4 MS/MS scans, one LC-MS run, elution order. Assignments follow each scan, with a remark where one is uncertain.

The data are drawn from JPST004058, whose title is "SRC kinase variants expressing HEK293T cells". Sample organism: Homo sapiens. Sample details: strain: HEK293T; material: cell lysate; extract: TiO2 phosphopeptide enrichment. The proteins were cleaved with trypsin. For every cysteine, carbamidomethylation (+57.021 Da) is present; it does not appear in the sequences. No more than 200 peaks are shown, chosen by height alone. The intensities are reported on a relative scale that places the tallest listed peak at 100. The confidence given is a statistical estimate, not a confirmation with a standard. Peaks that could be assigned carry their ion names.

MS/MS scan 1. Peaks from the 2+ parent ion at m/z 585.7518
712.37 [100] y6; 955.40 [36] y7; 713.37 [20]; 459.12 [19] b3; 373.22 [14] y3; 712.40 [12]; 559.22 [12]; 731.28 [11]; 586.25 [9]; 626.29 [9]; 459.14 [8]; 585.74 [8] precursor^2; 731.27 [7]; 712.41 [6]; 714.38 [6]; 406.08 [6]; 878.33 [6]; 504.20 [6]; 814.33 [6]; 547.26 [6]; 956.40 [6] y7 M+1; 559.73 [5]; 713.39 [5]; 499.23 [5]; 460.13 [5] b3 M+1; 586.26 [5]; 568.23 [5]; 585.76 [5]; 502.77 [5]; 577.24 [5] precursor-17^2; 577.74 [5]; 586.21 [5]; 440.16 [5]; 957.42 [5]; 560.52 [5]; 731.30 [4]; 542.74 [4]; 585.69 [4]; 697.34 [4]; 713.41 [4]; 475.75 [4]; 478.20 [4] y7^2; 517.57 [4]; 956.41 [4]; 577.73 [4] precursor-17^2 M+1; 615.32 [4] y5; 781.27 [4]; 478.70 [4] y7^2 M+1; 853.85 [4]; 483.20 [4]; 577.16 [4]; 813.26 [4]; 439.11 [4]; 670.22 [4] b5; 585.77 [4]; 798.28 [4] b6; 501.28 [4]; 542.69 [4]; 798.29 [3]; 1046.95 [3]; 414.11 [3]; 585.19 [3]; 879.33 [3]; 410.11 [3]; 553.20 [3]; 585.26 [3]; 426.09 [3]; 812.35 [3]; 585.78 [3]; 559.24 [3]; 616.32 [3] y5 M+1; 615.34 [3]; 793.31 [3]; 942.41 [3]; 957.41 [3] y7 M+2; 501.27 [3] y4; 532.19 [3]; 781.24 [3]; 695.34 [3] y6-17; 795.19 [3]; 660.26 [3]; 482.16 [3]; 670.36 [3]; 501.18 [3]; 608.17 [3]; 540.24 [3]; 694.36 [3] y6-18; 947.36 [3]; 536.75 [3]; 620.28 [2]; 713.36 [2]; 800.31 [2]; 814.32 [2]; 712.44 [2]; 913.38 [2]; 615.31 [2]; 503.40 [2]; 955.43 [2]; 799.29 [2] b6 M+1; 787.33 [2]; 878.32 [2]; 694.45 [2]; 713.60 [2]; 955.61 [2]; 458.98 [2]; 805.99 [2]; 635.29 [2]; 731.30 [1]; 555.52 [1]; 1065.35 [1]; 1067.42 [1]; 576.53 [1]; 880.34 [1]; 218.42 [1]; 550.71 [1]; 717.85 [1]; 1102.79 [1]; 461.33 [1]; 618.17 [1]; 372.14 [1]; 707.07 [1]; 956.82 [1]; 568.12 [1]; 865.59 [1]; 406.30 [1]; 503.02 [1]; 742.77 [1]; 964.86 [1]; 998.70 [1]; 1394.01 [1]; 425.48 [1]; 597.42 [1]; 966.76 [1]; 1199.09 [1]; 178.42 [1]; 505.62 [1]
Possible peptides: {"SQY(ph)PNQPTR": "high"}
Modifications: phosphorylation on Y3 | Elemental formula: C46H72N15O19P | Bonds covered: 5 of 8 | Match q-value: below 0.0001

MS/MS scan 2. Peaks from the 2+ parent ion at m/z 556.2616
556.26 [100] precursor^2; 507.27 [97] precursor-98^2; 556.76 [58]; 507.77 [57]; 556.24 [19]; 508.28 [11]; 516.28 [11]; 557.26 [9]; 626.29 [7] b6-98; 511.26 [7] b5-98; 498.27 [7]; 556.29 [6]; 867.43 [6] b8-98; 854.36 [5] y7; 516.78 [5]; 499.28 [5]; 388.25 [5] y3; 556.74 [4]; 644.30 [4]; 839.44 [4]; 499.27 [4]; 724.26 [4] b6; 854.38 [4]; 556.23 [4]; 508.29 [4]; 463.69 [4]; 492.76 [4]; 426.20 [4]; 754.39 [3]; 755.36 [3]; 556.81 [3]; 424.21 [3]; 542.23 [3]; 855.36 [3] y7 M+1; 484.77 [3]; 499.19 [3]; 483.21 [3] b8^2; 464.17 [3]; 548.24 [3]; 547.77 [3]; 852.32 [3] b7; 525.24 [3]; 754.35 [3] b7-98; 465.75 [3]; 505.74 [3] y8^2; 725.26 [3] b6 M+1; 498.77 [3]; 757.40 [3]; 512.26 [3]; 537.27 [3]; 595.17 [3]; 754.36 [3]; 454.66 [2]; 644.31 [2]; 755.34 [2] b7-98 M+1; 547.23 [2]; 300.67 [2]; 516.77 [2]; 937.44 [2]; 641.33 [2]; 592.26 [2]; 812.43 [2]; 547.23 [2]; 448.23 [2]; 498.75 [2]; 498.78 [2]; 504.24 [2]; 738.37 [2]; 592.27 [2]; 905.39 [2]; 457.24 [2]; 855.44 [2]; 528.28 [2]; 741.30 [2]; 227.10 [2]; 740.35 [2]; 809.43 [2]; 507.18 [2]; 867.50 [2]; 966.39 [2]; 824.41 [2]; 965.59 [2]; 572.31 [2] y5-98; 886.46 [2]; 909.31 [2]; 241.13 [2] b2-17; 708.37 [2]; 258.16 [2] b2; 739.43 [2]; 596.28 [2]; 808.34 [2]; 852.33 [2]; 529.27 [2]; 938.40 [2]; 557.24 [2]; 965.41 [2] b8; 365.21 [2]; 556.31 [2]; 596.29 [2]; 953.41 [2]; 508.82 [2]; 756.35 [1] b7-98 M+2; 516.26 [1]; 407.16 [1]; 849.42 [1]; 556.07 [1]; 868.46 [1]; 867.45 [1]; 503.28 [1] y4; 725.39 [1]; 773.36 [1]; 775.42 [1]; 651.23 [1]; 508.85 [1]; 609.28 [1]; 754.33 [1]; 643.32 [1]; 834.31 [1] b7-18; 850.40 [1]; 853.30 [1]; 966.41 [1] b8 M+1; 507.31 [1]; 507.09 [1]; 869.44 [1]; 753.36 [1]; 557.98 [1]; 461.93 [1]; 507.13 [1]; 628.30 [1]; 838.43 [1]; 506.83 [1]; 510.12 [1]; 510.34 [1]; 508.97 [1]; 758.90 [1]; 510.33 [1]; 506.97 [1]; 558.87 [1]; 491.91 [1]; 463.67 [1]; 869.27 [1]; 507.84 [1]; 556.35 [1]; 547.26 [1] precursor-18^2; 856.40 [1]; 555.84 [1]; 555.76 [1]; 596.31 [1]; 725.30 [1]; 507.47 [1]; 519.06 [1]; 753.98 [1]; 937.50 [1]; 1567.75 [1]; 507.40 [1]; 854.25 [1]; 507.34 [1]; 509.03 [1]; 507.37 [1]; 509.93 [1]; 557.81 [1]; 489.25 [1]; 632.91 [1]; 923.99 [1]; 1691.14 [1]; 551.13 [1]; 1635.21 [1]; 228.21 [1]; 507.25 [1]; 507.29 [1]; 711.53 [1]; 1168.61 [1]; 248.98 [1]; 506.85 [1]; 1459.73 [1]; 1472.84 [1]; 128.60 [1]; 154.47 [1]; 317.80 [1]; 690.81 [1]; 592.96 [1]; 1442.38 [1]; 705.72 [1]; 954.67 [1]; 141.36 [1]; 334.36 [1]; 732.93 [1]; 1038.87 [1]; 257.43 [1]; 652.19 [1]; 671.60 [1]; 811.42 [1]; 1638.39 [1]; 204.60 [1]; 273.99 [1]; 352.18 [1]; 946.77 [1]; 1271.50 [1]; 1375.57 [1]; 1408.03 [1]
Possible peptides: {"TRPSS(ph)DQLK": "low", "TRPS(ph)SDQLK": "very low"}

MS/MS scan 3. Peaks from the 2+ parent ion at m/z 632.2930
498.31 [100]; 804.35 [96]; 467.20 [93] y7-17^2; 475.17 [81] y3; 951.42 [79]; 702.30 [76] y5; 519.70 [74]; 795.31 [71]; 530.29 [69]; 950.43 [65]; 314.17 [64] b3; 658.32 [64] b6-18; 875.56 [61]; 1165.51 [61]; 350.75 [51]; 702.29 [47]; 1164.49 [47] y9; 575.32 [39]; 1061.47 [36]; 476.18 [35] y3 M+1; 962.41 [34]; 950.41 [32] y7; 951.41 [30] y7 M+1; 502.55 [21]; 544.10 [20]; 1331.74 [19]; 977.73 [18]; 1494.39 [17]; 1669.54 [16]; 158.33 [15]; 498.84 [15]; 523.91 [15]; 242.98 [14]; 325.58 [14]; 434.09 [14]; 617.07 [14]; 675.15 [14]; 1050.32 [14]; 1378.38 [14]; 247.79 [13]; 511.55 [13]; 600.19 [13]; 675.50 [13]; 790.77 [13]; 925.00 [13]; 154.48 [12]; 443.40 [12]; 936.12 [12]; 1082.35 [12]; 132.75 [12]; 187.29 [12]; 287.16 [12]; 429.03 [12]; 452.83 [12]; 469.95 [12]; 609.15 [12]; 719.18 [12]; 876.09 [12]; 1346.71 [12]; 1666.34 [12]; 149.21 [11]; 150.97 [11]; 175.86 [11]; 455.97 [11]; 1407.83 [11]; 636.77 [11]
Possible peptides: {"VDVFTNLGY(ph)R": "fairly high"}
Modifications: phosphorylation on Y9 | Elemental formula: C54H83N14O19P | Bonds covered: 4 of 9 | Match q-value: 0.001

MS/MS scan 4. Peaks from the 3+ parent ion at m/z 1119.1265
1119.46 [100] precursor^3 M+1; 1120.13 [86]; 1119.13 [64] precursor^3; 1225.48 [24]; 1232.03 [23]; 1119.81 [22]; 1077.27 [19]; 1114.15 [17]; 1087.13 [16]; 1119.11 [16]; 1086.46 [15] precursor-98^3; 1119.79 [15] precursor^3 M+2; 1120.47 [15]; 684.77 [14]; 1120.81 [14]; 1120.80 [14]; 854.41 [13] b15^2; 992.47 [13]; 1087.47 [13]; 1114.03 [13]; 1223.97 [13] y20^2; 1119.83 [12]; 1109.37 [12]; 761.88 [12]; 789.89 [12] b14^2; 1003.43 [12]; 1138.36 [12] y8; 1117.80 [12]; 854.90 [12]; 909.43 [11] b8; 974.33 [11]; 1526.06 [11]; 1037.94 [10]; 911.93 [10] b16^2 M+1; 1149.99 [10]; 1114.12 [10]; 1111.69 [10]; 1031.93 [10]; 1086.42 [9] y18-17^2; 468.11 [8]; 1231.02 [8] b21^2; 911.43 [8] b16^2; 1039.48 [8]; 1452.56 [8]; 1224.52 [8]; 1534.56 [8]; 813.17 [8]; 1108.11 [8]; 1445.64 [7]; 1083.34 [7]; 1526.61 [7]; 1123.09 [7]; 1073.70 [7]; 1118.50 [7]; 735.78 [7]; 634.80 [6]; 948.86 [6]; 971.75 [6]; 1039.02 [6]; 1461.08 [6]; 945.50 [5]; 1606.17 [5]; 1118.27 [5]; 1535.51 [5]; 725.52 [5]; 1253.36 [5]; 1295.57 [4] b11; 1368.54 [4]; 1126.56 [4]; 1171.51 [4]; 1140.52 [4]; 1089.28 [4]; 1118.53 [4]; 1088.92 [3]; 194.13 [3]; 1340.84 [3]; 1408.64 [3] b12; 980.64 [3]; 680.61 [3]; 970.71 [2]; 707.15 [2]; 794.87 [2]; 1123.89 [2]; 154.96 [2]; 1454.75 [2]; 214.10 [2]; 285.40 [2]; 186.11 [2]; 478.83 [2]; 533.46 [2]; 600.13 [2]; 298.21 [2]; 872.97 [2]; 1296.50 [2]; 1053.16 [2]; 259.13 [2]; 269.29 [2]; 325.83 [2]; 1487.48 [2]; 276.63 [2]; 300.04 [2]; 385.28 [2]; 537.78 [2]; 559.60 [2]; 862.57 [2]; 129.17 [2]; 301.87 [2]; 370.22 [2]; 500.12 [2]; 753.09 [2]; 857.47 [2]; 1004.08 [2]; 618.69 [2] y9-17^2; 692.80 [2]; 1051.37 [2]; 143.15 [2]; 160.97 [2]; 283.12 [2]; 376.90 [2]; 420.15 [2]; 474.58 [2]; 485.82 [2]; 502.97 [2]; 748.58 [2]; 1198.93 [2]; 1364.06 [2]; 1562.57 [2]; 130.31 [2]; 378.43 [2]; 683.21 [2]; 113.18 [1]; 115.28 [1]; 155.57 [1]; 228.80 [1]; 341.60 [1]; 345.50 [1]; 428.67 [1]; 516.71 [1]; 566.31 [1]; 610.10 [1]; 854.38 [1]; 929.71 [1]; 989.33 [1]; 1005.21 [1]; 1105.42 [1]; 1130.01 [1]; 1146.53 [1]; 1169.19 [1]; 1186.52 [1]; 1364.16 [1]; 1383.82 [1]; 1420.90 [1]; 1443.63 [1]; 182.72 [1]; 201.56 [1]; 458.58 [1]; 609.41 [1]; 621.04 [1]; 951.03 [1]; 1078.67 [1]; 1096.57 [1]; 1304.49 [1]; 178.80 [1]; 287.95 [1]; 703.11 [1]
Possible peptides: {"DIDHETVVEEQIIGENSPPDY(ph)SEY(ph)MTGK": "fairly high"}
Modifications: phosphorylation on Y21 and phosphorylation on Y24 | Elemental formula: C137H209N33O59P2S | Bonds covered: 8 of 27